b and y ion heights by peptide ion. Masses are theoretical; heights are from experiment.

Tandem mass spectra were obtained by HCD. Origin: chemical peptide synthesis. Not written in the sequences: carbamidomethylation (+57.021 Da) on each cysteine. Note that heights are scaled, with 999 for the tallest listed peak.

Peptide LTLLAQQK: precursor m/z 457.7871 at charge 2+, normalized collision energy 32
147.113   70 = y1
215.139   589 = b2
275.171   270 = y2
294.179   30 = y5++
328.223   80 = b3
350.721   30 = y6++
403.230   140 = y3
474.267   899 = y4
587.351   909 = y5
700.435   999 = y6
801.483   460 = y7

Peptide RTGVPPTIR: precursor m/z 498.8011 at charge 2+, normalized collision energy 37
175.119   999 = y1
256.153   120 = b5++
258.156   20 = b2
288.203   70 = y2
292.182   80 = y5++
304.679   30 = b6++
315.178   50 = b3
355.203   50 = b7++
370.227   40 = y7++
389.251   20 = y3
414.246   609 = b4
486.303   80 = y4
511.299   40 = b5
583.356   519 = y5
682.425   80 = y6
709.399   310 = b7
739.446   270 = y7
822.483   180 = b8
840.494   420 = y8

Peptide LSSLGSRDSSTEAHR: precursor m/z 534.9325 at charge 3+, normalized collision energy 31
175.119   60 = y1
201.123   170 = b2
288.155   30 = b3
307.156   10 = y5++
312.178   10 = y2
383.215   70 = y3
512.258   30 = y4
573.268   60 = y10++
601.779   589 = y11++
613.305   20 = y5
658.321   230 = y12++
700.337   20 = y6
701.837   999 = y13++
745.353   889 = y14++
787.369   20 = y7

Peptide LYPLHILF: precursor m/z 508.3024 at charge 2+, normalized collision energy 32
166.086   424 = y1
277.155   394 = b2
279.170   106 = y2
369.221   30 = b6++
370.229   257 = y6++
451.760   45 = y7++
529.313   348 = y4
624.350   151 = b5
642.397   76 = y5
737.434   136 = b6
739.450   999 = y6
902.513   76 = y7

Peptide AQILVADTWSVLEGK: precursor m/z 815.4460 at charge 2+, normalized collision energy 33
147.113   10 = y1
200.103   999 = b2
204.134   110 = y2
313.187   589 = b3
333.177   70 = y3
426.271   160 = b4
446.261   160 = y4
525.340   40 = b5
545.329   70 = y5
632.361   130 = y6
818.441   60 = y7
919.488   100 = y8
1034.515   150 = y9
1105.552   410 = y10
1204.621   300 = y11
1317.705   220 = y12
1430.789   90 = y13

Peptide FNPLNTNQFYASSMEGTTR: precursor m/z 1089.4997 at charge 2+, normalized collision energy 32
175.119   140 = y1
262.119   989 = b2
276.167   100 = y2
359.171   230 = b3
434.236   400 = y4
563.278   220 = y5
694.319   180 = y6
781.351   390 = y7
868.383   669 = y8
939.420   919 = y9
958.944   180 = y17++
1102.483   999 = y10
1249.552   929 = y11
1377.610   340 = y12
1491.653   410 = y13
1592.701   390 = y14
1706.744   509 = y15

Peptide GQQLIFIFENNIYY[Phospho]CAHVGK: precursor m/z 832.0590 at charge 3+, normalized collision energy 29
186.087   729 = b2
204.134   270 = y2
303.203   130 = y3
314.146   829 = b3
427.230   549 = b4
440.262   140 = y4
511.299   70 = y5
539.215   70 = y8++
540.314   150 = b5
671.329   260 = y6
709.800   60 = y11++
847.855   430 = y13++
904.397   420 = y14++
914.359   529 = y7
977.932   669 = y15++
1034.474   390 = y16++
1077.422   999 = y8
1091.016   90 = y17++
1146.021   90 = b18++
1190.506   280 = y9
1418.592   130 = y11

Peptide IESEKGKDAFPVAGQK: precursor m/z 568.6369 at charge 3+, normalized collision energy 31
147.113   90 = y1
243.134   20 = b2
275.171   20 = y2
300.179   300 = y6++
332.193   90 = y3
373.713   40 = y7++
386.714   20 = b7++
403.230   190 = y4
444.227   110 = b8++
479.746   60 = b9++
502.298   100 = y5
553.280   140 = b10++
559.304   90 = y11++
587.304   90 = b5
599.351   999 = y6
601.806   60 = b11++
644.325   20 = b6
651.340   50 = b12++
686.859   30 = b13++
746.420   130 = y7
772.420   20 = b7
779.399   30 = b15++
817.457   110 = y8
887.447   40 = b8
932.484   50 = y9
958.484   50 = b9
1105.552   100 = b10
1117.600   20 = y11

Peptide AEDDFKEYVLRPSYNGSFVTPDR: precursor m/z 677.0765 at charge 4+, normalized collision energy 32
175.119   50 = y1
201.087   50 = b2
316.114   10 = b3
431.141   20 = b4
499.248   200 = y13+++
578.209   30 = b5
706.304   20 = b6
748.368   999 = y13++
804.910   70 = y14++
835.347   50 = b7
854.444   20 = y15++
935.976   10 = y16++
998.410   90 = b8
1097.479   120 = b9
1210.563   20 = b10

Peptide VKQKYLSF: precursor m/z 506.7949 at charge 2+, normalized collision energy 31
166.086   939 = y1
228.171   390 = b2
253.118   999 = y2
356.229   160 = b3
366.202   70 = y3
424.255   180 = b7++
457.261   949 = y7++
484.324   70 = b4
529.266   70 = y4
647.388   100 = b5
657.361   340 = y5
760.472   250 = b6
785.419   789 = y6
847.504   140 = b7
913.514   270 = y7

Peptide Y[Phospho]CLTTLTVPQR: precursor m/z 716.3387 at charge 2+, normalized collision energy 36
175.119   220 = y1
303.178   20 = y2
400.230   999 = y3
404.068   360 = b2
499.299   190 = y4
517.152   100 = b3
600.346   430 = y5
618.199   40 = b4
713.430   280 = y6
814.478   420 = y7
915.526   589 = y8
1028.610   330 = y9

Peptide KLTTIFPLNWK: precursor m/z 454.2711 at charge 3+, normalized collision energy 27
147.113   10 = y1
242.186   20 = b2
329.190   549 = y5++
333.192   60 = y2
343.234   30 = b3
402.724   110 = y6++
444.282   140 = b4
447.235   140 = y3
557.366   699 = b5
560.319   160 = y4
657.372   999 = y5
704.434   90 = b6
804.440   100 = y6